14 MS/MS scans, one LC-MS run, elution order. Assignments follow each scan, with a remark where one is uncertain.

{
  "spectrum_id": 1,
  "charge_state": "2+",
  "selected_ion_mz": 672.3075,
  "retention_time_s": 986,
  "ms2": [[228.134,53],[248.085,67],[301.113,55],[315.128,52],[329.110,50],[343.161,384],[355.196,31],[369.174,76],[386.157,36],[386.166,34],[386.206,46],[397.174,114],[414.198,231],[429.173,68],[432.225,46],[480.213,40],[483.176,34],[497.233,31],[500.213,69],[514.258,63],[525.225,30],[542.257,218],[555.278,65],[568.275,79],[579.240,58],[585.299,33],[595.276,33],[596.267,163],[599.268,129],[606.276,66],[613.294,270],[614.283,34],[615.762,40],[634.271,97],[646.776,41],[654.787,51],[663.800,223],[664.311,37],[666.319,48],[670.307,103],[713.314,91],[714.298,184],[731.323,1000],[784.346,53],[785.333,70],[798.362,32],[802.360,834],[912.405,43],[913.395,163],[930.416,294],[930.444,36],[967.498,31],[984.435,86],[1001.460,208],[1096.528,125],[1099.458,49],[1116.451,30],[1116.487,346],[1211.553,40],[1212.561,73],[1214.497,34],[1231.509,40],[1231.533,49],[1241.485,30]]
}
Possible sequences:
#1 LNDAQAPKEEDN	99%
Monoisotopic mass: 1342.6001 Da; Source protein: Immunoglobulin G-binding protein A (spa, P38507); Cleavage: one end was not made by the enzyme
Assigned peaks: b2 = 228.134, y2 = 248.085, internal NDA = 301.113, internal DAQ = 315.128, b3 = 343.161, internal PKE = 355.196, internal DAQA = 386.166, a4 = 386.206, b4-NH3 = 397.174, b4 = 414.198, internal NDAQ = 429.173, a5 = 514.258, b5-NH3 = 525.225, b5 = 542.257, a6 = 585.299, b6-H2O = 595.276, b6-NH3 = 596.267, internal PKEED = 599.268, b11++ = 606.276, b6 = 613.294, y11++ = 615.762, y5 = 634.271, precursor-NH3++ = 663.800, y6-H2O = 713.314, y6-NH3 = 714.298, y6 = 731.323, y7-H2O = 784.346, y7-NH3 = 785.333, y7 = 802.360, y8-H2O = 912.405, y8-NH3 = 913.395, y8 = 930.416, b9 = 967.498, y9-NH3 = 984.435, y9 = 1001.460, b10 = 1096.528, y10-NH3 = 1099.458, y10 = 1116.487, b11 = 1211.553

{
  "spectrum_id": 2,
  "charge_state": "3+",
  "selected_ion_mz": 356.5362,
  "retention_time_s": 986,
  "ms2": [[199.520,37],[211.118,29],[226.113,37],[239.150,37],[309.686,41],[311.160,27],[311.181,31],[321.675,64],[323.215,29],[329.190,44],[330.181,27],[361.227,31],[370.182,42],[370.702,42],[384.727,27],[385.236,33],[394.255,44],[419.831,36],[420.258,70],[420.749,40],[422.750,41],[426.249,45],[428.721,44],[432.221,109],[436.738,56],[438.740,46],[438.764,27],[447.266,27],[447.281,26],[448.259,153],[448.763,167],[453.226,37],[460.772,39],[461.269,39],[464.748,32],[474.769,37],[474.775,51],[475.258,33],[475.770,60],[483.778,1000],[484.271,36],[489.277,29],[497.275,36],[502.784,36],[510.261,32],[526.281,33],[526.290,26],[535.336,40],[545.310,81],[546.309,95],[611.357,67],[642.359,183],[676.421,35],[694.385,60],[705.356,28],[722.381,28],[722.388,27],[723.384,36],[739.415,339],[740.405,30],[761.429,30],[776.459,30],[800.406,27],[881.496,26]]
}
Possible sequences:
#1 TARPPLREQ	99%
Monoisotopic mass: 1066.5883 Da; Cleavage: one end was not made by the enzyme
Assigned peaks: b6-H2O++ = 309.686, b3-H2O = 311.181, b3 = 329.190, b4 = 426.249, y3 = 432.221, y7++ = 448.259, y7++ 13C = 448.763, b8++ = 461.269, y8-H2O++ = 474.775, y8-NH3++ = 475.258, y8++ = 483.778, y4 = 545.310, y5 = 642.359, y6-NH3 = 722.381, y6 = 739.415

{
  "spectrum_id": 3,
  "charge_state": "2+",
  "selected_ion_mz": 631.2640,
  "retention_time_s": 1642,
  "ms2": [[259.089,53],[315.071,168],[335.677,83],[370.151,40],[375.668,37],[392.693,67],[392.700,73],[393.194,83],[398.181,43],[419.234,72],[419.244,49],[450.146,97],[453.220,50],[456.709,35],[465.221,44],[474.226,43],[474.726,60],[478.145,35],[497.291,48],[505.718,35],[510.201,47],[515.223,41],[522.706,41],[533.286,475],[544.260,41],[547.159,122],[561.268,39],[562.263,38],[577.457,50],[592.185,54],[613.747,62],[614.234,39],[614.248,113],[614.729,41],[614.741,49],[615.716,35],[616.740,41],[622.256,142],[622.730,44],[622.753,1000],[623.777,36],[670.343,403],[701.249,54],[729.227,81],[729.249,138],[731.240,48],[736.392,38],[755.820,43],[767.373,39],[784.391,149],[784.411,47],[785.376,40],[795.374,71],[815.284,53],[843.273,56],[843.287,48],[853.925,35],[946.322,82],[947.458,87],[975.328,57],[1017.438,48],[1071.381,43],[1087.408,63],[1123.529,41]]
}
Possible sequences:
#1 C[Carbamidomethyl]GN[Ammonia-loss]YNHNMIR	75%
Assigned peaks: b3 = 315.071, y5++ = 335.677, y6++ = 392.700, y3 = 419.244, a4 = 450.146, y7++ = 474.226, b4 = 478.145, y4 = 533.286, b5 = 592.185, precursor-H2O++ = 622.256, precursor-NH3++ = 622.753, y5 = 670.343, a6 = 701.249, b6 = 729.249, y6-NH3 = 767.373, y6 = 784.391, b7 = 843.287, y7 = 947.458, b9 = 1087.408

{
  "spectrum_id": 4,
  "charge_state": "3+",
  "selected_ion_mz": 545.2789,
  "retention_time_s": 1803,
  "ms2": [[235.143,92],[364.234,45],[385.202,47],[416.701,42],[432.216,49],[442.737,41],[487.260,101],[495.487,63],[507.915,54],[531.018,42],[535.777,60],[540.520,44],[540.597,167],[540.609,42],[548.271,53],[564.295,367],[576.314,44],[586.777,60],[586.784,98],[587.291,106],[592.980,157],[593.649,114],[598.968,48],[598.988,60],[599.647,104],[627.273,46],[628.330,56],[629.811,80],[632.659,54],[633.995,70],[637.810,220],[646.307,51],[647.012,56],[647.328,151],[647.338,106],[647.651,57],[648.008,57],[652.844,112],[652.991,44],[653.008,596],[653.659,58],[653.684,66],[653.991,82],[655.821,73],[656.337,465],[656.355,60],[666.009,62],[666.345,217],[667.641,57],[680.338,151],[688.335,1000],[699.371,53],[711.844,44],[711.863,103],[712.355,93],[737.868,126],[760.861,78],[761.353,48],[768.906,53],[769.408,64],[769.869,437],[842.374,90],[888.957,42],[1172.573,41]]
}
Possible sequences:
#1 VYLMGPPREELSSR	30%
Assigned peaks: a2 = 235.143, y8++ = 487.260, y9++ = 535.777, b5 = 564.295, b10++ = 586.784, b10++ 13C = 587.291, y11++ = 629.811, b10 = 1172.573

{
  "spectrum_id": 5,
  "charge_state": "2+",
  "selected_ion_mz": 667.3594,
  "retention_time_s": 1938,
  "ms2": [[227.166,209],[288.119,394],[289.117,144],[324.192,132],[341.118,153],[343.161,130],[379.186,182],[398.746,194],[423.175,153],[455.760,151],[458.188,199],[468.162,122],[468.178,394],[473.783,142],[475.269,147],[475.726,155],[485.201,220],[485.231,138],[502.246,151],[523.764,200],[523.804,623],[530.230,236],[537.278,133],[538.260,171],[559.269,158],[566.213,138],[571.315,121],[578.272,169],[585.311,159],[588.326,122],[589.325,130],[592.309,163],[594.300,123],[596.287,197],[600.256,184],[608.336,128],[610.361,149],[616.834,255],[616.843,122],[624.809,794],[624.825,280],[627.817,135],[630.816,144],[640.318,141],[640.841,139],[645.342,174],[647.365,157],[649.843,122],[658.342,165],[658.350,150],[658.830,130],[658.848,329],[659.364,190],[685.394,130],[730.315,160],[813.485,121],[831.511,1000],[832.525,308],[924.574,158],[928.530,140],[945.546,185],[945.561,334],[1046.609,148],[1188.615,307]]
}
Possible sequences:
#1 TGETNPFK[Methyl]NALK	80%
Assigned peaks: b3 = 288.119, internal FK[Methyl]NA = 475.269, b5-H2O = 485.201, b9++ = 502.246, y9++ = 523.804, b11-H2O++ = 585.311, y10++ = 588.326, b11++ = 594.300, b6 = 600.256, y11++ = 616.834, precursor-H2O++ = 658.350, precursor-NH3++ = 658.848, b7-NH3 = 730.315, y7 = 831.511, y8-NH3 = 928.530, y8 = 945.546, y9 = 1046.609

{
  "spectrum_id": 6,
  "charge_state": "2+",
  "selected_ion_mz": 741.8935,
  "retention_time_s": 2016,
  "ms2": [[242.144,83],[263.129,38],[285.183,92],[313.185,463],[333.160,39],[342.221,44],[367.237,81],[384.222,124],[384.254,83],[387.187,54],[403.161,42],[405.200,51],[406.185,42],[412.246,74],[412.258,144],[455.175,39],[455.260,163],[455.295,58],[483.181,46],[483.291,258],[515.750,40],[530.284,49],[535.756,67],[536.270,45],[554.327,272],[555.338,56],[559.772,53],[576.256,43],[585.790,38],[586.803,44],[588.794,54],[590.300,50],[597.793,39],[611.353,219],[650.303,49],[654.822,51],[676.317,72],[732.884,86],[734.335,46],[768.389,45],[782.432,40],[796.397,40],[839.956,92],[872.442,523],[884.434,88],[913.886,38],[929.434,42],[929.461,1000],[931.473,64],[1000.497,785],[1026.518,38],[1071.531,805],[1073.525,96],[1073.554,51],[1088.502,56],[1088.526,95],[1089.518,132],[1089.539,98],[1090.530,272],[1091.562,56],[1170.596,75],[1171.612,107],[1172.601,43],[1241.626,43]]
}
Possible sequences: not identified

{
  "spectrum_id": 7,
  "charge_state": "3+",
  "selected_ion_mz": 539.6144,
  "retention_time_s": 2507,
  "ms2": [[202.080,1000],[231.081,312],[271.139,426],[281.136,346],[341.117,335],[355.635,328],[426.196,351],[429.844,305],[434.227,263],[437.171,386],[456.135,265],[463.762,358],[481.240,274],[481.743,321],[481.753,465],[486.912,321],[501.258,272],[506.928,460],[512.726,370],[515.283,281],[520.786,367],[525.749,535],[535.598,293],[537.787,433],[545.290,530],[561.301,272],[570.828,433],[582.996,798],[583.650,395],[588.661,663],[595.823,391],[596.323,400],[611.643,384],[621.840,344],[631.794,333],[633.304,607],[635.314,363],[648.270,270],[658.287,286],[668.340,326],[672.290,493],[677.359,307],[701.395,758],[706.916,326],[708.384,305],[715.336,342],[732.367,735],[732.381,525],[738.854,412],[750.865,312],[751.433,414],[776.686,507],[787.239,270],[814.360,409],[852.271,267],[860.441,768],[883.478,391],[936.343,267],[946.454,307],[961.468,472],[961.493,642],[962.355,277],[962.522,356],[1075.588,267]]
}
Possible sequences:
#1 VTNN[Deamidated]LLTQVYSAHR	25%
#2 VTN[Deamidated]NLLTQVYSAHR	25%
#3 VTNNLLTQVYSAHR as its M+1 isotope	10%
Assigned peaks, taking the likeliest candidate: y8++ = 481.240, y8++ 13C = 481.743, y9++ = 537.787, y5 = 633.304, y6 = 732.381, y13-NH3++ = 750.865, y7 = 860.441, y8 = 961.493

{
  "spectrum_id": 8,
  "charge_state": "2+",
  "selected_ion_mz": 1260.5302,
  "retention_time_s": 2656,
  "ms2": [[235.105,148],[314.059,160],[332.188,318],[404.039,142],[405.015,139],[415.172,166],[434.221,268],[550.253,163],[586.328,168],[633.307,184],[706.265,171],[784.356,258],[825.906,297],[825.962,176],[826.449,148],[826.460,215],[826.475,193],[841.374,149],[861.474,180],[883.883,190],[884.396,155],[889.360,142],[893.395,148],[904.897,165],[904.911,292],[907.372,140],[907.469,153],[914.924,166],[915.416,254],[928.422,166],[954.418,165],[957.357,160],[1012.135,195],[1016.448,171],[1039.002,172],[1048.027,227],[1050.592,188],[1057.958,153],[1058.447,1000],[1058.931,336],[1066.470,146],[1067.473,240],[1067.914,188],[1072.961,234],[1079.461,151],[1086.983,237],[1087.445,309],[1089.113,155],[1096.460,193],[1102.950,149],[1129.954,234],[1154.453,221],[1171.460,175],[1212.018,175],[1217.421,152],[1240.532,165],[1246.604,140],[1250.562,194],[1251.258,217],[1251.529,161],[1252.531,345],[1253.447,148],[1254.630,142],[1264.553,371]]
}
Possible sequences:
#1 YAYTIDGGSMGGYETEC[Carbamidomethyl]FNAAGGK as its M+1 isotope	40%
Assigned peaks: b2 = 235.105, y4 = 332.188, b7 = 784.356, b8 = 841.374, b9 = 928.422, precursor-NH3++ = 1251.529

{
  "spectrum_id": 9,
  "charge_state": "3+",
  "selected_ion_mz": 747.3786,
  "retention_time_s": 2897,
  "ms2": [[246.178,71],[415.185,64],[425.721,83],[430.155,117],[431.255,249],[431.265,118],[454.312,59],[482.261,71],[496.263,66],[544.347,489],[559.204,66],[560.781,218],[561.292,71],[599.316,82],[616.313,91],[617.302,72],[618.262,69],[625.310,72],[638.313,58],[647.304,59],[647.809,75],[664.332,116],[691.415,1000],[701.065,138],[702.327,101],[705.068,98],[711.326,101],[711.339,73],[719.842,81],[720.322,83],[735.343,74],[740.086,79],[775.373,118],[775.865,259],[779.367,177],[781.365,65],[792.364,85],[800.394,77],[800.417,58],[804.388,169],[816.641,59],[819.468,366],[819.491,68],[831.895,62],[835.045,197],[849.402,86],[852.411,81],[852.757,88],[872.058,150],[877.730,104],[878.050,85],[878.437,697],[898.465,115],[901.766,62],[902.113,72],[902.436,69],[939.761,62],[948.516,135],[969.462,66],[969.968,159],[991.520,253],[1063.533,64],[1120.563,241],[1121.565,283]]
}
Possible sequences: not identified

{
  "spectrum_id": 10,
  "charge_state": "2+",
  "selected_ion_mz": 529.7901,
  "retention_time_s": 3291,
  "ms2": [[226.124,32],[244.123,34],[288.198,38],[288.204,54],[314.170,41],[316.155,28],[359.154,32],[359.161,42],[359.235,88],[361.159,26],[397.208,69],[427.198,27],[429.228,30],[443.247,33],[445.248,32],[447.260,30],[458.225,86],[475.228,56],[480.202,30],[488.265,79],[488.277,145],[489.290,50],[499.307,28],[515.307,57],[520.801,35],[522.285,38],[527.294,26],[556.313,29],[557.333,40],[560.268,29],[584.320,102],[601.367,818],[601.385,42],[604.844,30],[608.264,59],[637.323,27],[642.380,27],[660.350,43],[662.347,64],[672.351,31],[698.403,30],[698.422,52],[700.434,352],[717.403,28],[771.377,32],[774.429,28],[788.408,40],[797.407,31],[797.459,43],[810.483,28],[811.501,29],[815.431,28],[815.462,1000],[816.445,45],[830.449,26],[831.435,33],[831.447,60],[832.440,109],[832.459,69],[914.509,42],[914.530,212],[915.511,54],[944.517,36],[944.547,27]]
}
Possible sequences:
#1 [Carbamyl]-TVDVIEALR	80%
Assigned peaks: y2 = 288.204, internal VDV = 314.170, b3 = 359.154, y3 = 359.235, b4 = 458.225, y4 = 488.277, y5 = 601.367, y6 = 700.434, b7 = 771.377, y7-H2O = 797.459, y7 = 815.462, y8 = 914.530

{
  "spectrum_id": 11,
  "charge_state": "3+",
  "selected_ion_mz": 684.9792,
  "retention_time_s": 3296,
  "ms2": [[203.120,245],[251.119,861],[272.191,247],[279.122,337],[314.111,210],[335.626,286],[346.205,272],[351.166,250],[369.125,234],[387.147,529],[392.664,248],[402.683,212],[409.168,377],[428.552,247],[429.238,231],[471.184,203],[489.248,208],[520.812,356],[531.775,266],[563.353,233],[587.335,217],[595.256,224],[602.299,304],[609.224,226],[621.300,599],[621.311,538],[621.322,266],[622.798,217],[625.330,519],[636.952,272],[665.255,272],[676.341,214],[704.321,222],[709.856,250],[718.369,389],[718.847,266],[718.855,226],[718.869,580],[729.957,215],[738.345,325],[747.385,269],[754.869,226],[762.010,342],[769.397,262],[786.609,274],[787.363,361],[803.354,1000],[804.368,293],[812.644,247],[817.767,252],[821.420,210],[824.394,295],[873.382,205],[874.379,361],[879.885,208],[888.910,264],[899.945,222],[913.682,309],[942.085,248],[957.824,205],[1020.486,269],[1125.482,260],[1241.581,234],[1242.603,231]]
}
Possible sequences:
#1 FMEQEFPDLIPHMSTCK	50%
Assigned peaks: a2 = 251.119, b2 = 279.122, y3 = 351.166, y11++ = 621.300, b5 = 665.255, y7 = 803.354, y11 = 1241.581

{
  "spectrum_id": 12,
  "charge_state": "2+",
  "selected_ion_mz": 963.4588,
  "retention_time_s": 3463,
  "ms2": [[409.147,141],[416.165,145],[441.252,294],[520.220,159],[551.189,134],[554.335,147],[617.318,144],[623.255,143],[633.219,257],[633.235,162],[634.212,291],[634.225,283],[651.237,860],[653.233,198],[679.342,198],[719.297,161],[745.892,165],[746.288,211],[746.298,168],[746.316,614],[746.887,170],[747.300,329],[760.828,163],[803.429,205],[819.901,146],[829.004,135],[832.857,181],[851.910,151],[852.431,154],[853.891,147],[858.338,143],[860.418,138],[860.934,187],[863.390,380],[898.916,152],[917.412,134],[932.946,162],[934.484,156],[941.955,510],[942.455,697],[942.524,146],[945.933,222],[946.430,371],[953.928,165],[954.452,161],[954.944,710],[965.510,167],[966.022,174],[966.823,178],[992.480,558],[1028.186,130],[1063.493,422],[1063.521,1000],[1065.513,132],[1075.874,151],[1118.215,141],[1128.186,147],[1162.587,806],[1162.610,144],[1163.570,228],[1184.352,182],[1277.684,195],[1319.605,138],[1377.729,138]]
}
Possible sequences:
#1 [Carbamyl]-YDNNTLVADDAHLFFK	85%
Monoisotopic mass: 1924.8955 Da; Source protein: SCP2 domain-containing protein (NEF87_001315, A0ABY6HND2)
Assigned peaks: y3 = 441.252, y4 = 554.335, b5-H2O = 633.219, b5-NH3 = 634.212, b5 = 651.237, y13++ = 745.892, b6-H2O = 746.316, b6-NH3 = 747.300, y15-NH3++ = 851.910, y15++ = 860.418, b7 = 863.390, precursor-H2O++ = 954.452, precursor-NH3++ = 954.944, y8 = 992.480, y9 = 1063.521, y10 = 1162.587

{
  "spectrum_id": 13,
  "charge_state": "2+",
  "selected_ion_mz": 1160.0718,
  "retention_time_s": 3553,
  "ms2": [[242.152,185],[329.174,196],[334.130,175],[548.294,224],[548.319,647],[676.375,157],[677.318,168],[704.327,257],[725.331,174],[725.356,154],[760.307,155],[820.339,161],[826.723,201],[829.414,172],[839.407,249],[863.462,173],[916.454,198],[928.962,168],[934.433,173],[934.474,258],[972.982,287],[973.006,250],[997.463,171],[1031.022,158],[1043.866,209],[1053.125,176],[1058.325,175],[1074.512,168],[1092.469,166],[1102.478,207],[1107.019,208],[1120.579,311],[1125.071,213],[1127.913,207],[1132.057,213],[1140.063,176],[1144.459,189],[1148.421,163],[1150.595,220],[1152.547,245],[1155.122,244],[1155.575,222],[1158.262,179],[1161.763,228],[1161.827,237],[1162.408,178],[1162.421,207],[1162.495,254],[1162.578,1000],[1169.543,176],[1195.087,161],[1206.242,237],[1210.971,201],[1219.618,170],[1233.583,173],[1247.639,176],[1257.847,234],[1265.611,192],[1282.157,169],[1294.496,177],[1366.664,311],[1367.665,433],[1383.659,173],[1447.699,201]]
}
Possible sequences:
#1 TYSLSWTITDPDVYQPIYR as its M+1 isotope	70%
Assigned peaks: y4 = 548.319, y5 = 676.375, b7 = 839.407, b8-H2O = 934.474, y9 = 1150.595, b11 = 1265.611, y11 = 1366.664, y11 13C = 1367.665

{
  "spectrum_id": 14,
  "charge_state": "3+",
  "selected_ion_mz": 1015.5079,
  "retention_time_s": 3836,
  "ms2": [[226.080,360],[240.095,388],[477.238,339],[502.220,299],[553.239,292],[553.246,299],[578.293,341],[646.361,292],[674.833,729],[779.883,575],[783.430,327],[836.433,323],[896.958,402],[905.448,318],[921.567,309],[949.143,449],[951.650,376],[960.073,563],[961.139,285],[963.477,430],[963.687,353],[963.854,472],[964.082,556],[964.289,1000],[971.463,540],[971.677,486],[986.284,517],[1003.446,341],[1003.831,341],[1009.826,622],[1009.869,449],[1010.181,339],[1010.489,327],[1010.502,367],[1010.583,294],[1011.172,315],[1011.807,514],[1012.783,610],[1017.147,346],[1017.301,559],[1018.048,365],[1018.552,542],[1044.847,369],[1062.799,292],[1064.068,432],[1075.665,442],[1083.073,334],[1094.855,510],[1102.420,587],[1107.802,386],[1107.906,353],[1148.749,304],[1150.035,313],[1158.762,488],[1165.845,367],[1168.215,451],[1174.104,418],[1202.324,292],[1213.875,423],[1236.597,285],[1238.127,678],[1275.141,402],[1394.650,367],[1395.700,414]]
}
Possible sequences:
#1 EQQNAFYEILHLPNLNEEQRNGFIQ	60%
Assigned peaks: b2-H2O = 240.095, b5-H2O = 553.239, y5 = 578.293, y13++ = 779.883, y14++ = 836.433, b15-H2O++ = 896.958, precursor-NH3+++ = 1009.826, y17++ = 1018.048, y17++ 13C = 1018.552, b10 = 1236.597

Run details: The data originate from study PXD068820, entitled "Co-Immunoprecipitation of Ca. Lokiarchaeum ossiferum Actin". Sample origin: Candidatus Lokiarchaeum ossiferum. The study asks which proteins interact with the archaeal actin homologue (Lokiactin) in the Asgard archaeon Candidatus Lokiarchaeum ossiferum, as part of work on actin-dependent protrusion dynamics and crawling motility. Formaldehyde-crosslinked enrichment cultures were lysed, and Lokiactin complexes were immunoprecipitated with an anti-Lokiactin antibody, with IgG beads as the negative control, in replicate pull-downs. Recorded for this sample: material: formaldehyde-crosslinked cell lysate; treatment: anti-Lokiactin antibody pull-down; extract: immunoprecipitation, on-bead digest. Digestion was done with trypsin. MS instrument: timsTOF HT.